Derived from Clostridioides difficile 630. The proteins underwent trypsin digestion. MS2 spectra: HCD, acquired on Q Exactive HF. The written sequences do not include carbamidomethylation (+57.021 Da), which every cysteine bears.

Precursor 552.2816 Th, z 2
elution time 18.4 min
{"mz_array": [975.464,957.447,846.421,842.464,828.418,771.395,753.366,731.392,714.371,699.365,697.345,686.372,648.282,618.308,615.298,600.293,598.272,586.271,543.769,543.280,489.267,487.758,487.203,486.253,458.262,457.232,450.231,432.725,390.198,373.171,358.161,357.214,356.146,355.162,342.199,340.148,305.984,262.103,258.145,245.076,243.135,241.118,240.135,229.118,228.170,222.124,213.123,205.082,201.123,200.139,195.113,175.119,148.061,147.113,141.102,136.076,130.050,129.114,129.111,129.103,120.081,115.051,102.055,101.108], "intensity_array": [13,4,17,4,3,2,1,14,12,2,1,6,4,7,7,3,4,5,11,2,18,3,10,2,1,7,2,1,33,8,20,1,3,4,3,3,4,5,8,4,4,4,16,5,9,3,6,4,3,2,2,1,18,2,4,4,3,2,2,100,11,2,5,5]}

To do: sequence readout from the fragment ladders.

Taking the precursor at m/z 552.2816 with its charge of 2+, we get a neutral mass of 1102.549 Da.

Beginning at water plus a proton (19.018), read the y ions from the C-terminus:
y1 148.061: +129.043 = E
y2 205.082: +57.021 = G
y3 262.103: +57.021 = G
y4 390.198: +128.095 = K
y5 489.267: +99.069 = V
y6 618.308: +129.041 = E
y7 731.392: +113.084 = L/I
y8 846.421: +115.029 = D
y9 975.464: +129.043 = E
Mass difference, last y ion to MH+: 128.09 = K

b ions: N-terminus first, starting mass one proton (1.007):
b2 258.145: +257.138 = a mass that would fit E + K, or R + T
b3 373.171: +115.026 = D
b4 486.253: +113.082 = L/I
b5 615.298: +129.045 = E
b6 714.371: +99.073 = V
b7 842.464: +128.093 = K
Subtracting water and the last b ion from MH+: 243.08 = a mass that would fit D + Q, or E + N, or G + W

With a calculated mass of 1102.551 Da, KEDLEVKGGE is the matched peptide. Note that the steps do not separate L from I.

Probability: 0.99
What each peak is:
101.11: a1
102.06: immonium E
115.05: internal GG
130.05: y1-H2O
148.06: y1
201.12: internal DL-CO
205.08: y2
228.17: internal VK
229.12: internal DL
240.14: b2-H2O
241.12: b2-NH3
243.14: internal LE
245.08: internal ED
258.15: b2
262.10: y3
340.15: internal EDL-H2O
342.20: internal LEV
355.16: b3-H2O
356.15: b3-NH3
357.21: internal EVK
358.16: internal EDL
373.17: b3
390.20: y4
457.23: internal DLEV
458.26: a4
486.25: b4
487.20: internal EDLE
489.27: y5
543.28: precursor-H2O^2+
543.77: precursor-NH3^2+
598.27: b5-NH3
600.29: y6-H2O
615.30: b5
618.31: y6
686.37: a6
697.35: b6-NH3
714.37: b6
731.39: y7
842.46: b7
846.42: y8
957.45: y9-H2O
975.46: y9